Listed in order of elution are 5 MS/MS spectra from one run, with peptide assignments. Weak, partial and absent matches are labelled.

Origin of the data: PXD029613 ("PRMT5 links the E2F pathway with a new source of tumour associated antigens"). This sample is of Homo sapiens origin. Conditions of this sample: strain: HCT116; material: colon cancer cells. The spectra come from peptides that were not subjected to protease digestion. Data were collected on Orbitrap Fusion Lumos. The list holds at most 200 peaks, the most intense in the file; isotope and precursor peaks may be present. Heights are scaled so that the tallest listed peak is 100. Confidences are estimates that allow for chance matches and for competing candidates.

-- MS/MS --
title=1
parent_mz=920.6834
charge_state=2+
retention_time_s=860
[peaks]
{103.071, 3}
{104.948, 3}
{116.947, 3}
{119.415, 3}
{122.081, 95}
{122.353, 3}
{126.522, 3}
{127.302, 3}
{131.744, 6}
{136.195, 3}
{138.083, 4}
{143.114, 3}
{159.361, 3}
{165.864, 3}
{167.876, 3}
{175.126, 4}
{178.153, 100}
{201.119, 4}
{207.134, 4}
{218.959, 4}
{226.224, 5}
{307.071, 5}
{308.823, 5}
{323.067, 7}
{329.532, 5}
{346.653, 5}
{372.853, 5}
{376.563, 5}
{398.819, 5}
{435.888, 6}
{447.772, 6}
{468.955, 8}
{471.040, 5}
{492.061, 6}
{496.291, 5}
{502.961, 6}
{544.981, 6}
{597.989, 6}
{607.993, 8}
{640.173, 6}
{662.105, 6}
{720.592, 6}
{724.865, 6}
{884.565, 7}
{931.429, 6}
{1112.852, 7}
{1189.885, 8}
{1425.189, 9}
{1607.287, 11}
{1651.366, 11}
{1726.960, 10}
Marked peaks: nothing assigned
Best match: unassigned

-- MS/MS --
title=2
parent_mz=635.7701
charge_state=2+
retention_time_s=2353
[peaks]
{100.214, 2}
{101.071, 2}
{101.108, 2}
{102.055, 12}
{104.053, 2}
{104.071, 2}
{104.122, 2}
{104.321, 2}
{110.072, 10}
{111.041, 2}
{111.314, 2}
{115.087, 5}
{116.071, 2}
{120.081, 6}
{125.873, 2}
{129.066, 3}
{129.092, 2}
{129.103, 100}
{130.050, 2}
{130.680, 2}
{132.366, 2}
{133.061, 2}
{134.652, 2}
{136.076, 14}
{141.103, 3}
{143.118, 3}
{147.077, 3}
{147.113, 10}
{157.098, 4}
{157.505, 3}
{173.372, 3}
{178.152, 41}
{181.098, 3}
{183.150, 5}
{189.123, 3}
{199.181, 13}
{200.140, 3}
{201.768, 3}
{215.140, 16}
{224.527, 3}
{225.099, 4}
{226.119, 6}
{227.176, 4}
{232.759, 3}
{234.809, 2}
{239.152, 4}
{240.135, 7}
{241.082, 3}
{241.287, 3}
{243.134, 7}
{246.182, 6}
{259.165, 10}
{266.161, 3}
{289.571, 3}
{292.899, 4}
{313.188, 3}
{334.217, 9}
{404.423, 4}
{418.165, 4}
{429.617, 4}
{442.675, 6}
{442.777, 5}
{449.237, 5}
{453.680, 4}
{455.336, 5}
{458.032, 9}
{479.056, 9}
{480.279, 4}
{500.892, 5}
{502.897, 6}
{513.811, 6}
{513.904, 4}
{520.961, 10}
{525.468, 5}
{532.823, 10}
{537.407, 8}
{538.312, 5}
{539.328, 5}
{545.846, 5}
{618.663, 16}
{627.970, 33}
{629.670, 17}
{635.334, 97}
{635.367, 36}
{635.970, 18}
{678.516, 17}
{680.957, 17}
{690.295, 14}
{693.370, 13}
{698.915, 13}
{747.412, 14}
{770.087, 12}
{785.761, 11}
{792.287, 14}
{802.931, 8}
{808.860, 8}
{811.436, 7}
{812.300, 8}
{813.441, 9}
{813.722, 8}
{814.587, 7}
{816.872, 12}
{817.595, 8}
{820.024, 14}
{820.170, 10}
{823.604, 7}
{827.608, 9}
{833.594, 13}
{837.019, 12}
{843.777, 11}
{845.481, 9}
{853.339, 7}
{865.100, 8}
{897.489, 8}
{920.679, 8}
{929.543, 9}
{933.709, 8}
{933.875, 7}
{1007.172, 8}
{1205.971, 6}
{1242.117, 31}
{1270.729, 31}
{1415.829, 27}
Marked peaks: nothing assigned
Best match: unidentified

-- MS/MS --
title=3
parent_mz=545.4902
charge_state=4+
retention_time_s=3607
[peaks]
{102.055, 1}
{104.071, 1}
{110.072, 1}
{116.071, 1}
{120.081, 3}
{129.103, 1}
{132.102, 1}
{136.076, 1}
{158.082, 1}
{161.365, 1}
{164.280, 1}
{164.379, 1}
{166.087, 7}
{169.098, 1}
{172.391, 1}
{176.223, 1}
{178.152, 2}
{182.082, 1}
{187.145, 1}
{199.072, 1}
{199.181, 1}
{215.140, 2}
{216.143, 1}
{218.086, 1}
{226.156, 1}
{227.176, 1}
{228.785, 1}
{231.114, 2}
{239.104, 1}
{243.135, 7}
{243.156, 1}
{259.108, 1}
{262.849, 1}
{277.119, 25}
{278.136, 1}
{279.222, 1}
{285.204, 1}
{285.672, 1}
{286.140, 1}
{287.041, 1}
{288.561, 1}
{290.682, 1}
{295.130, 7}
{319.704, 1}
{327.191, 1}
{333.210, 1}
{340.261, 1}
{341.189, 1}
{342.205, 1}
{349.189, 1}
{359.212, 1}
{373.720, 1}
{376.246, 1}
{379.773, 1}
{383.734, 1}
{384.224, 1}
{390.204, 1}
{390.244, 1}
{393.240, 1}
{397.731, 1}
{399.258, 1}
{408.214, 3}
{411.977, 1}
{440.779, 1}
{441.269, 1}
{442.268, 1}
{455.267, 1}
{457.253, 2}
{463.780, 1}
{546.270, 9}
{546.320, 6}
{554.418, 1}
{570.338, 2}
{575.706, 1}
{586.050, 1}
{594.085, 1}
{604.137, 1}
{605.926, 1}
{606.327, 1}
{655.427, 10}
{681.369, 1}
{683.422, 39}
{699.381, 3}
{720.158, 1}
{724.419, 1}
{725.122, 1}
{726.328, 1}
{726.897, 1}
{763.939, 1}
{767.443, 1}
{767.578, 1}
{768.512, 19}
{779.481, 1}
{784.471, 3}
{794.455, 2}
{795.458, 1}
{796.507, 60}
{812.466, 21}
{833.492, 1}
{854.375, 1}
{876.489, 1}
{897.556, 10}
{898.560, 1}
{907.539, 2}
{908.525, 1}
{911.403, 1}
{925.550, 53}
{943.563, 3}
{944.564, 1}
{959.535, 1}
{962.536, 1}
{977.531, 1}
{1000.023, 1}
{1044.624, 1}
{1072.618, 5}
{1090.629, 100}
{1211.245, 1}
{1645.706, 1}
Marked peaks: nothing assigned
Best match: unidentified

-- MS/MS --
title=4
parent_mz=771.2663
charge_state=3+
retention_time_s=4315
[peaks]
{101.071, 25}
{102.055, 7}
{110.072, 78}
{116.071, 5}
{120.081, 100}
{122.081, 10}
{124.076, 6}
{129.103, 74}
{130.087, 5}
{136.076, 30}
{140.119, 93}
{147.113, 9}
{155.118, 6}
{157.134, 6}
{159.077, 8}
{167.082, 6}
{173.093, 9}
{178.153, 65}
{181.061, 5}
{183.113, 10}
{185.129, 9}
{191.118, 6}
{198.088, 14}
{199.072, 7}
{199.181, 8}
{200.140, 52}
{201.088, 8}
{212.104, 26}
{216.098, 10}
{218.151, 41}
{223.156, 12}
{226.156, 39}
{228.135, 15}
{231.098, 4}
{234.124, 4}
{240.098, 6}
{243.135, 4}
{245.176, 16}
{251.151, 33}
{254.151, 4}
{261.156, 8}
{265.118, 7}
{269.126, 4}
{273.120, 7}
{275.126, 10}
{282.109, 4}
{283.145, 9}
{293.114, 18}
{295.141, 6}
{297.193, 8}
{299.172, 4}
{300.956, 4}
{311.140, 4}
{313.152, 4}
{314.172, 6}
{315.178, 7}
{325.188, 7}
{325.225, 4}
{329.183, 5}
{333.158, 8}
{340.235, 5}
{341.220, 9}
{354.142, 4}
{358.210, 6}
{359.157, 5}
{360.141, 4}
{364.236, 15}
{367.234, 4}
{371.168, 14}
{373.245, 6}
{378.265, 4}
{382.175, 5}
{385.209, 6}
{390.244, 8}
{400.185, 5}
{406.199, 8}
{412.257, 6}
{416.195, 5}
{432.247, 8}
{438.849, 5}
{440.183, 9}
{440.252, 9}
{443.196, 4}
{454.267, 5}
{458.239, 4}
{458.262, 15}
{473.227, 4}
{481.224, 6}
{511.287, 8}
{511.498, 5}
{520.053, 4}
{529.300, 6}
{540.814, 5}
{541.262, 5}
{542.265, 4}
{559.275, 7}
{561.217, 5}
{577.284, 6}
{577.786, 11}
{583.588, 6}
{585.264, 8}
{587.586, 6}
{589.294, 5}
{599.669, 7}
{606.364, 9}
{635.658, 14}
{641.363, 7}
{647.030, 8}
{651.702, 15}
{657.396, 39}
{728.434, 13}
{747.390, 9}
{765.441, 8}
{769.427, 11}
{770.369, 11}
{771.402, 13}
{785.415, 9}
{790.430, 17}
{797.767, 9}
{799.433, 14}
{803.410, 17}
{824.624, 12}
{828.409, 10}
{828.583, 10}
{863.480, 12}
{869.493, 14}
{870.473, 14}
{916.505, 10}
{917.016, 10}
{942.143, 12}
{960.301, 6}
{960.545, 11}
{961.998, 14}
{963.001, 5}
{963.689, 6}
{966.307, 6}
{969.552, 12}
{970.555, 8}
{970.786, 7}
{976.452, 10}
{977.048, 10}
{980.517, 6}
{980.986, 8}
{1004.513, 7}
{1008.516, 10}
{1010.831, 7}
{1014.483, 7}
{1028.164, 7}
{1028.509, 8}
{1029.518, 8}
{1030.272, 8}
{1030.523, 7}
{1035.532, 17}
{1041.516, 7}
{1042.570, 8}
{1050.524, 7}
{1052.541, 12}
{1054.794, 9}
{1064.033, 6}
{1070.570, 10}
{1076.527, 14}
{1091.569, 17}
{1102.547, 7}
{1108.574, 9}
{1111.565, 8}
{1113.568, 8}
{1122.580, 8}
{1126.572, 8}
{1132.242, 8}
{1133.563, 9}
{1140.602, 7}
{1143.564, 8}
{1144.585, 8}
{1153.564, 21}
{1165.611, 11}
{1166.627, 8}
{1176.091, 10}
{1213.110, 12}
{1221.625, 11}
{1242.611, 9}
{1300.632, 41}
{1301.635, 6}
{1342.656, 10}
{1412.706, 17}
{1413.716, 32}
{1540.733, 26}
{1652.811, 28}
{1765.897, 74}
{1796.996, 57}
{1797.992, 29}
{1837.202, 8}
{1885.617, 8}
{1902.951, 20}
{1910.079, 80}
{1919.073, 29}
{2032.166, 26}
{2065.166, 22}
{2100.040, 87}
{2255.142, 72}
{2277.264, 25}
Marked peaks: nothing assigned
Best match: none found

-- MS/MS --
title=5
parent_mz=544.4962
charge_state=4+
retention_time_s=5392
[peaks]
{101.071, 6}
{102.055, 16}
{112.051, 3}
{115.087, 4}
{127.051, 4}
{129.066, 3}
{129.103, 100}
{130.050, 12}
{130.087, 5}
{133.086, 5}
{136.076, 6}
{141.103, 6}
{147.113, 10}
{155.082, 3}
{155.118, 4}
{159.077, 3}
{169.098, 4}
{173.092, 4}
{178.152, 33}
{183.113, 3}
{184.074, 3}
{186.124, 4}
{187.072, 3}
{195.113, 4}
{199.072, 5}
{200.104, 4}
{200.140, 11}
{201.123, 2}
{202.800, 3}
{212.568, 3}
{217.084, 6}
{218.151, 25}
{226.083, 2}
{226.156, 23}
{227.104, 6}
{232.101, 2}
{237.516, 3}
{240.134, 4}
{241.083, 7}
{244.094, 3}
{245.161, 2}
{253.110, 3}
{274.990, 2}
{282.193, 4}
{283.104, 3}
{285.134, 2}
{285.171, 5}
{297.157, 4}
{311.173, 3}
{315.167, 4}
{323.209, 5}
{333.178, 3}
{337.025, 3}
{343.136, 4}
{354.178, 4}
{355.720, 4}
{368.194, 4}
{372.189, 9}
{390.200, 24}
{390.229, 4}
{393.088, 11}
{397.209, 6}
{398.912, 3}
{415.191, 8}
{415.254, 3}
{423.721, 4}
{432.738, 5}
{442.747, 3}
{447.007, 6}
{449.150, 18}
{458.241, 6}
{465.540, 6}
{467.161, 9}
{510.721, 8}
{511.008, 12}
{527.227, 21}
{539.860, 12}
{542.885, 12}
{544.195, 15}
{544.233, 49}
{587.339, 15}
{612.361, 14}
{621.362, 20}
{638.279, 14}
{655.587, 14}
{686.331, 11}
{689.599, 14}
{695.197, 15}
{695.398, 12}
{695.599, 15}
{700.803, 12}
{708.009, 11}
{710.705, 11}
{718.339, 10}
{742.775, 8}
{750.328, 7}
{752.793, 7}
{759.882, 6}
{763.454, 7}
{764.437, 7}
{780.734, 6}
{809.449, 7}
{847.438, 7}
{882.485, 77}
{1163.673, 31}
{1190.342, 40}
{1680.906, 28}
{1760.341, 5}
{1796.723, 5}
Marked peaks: nothing assigned
Best match: unknown